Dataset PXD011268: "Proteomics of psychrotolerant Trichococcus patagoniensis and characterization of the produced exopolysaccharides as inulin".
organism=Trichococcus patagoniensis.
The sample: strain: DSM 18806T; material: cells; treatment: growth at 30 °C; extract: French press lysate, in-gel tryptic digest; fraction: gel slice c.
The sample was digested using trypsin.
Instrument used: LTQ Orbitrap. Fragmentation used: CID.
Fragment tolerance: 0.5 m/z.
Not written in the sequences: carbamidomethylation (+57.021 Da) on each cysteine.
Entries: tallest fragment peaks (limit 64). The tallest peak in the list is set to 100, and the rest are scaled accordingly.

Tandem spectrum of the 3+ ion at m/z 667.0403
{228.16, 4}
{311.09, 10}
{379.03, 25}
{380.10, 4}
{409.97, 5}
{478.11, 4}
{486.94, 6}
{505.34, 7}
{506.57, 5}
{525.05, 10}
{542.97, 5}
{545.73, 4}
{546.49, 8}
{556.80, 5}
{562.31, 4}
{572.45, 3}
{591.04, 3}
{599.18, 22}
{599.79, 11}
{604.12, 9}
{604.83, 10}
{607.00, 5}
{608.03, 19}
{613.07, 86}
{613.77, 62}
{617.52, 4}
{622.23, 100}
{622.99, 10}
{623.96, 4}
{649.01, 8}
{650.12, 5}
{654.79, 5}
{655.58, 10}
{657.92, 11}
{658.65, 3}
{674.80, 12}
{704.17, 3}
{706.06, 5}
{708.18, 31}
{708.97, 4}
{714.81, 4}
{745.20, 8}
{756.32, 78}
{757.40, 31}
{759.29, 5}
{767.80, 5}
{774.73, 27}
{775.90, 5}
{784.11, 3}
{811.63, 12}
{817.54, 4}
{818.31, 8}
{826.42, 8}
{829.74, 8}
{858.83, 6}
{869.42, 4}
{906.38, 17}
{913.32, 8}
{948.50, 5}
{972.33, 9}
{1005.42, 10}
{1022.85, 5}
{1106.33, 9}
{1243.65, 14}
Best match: TRIM[Oxidation]NINLGTLPIGQWR (prob. 90%)
Mods: oxidation on M4 | Monoisotopic mass: 1998.0833 Da | Error: +7.9 ppm | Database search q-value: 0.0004 | Protein match: Pseudouridine synthase (C8U37_11830, A0A2T5IEI8) | Position in protein: 198-214
Ions assigned: {"y6++": 379.03, "b8++": 486.94, "b11-H2O++ or b11-NH3++": 613.77, "b11++": 622.23, "b6+": 745.20, "y6+": 756.32, "y6+ isotope": 757.40, "y7+": 869.42, "b16++": 913.32, "b8+": 972.33, "b11+": 1243.65}